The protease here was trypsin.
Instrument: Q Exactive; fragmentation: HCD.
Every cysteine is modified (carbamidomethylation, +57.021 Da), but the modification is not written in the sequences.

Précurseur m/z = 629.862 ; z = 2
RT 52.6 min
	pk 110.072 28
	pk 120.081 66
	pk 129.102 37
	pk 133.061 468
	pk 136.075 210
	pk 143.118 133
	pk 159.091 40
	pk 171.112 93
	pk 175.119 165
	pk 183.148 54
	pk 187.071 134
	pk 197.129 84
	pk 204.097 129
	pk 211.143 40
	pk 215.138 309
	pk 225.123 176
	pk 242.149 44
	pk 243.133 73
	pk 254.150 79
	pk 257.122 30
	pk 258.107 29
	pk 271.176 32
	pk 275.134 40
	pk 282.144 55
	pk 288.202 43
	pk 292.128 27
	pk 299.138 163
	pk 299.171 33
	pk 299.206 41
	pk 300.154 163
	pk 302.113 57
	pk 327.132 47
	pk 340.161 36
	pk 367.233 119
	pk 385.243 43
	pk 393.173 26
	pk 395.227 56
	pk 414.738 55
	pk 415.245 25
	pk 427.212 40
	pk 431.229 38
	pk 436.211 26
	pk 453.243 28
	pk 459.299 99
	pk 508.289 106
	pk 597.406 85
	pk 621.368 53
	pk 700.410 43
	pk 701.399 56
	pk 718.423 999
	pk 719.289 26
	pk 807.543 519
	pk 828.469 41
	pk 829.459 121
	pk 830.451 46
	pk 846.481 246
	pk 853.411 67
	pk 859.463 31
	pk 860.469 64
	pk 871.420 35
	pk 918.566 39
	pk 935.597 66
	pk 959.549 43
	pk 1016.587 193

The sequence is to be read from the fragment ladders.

For precursor m/z 629.862 and charge 2+: neutral mass 1257.709 Da.

We read the y series from the C-terminus, starting from water plus a proton (19.018):
y1 175.119: +156.101 = R
y2 288.202: +113.083 = L/I
y4 508.289: +220.087 = perhaps G + Y (order unknown)
y5 621.368: +113.079 = L/I
y6 718.423: +97.055 = P
y7 846.481: +128.058 = Q
y9 1016.587: +170.106 = perhaps A + V, or G + L/I (order unknown)
Between the last y ion and the whole peptide (MH+): 242.13 = perhaps E + L/I, or K + N (order unknown)

b ladder (N-terminus first), start = proton (1.007):
b2 243.133: +242.126 = perhaps E + L/I, or K + N (order unknown)
b3 300.154: +57.021 = G

Across the two ladders, b 300.154 to the complement of y 846.481: 113.09 = L/I

What the steps support is [gap 242.126]GLQPL[gap 220.087]LR; they leave the rest open. L stands for leucine or isoleucine, which have the same mass.

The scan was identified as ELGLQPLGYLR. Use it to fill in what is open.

EL weighs 242.127, for the gap of 242.126.
GY weighs 220.085, for the gap of 220.087.
Total: 1257.708 Da calculated, 1257.709 Da from the precursor.

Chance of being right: 0.99
Matched peaks: 136.075 is imm(Y) | 143.118 is internal-LG-CO | 171.112 is internal-LG | 175.119 is y1 | 183.148 is internal-PL-CO | 211.143 is internal-PL | 215.138 is a2 | 225.123 is b2-H2O | 242.149 is internal-LQ | 243.133 is b2 | 271.176 is y2-NH3 | 282.144 is b3-H2O | 288.202 is y2 | 299.171 is internal-GLQ | 300.154 is b3 | 395.227 is b4-H2O | 431.229 is internal-PLGY | 508.289 is y4 | 621.368 is y5 | 701.399 is y6-NH3 | 718.423 is y6 | 829.459 is y7-NH3 | 846.481 is y7 | 1016.587 is y9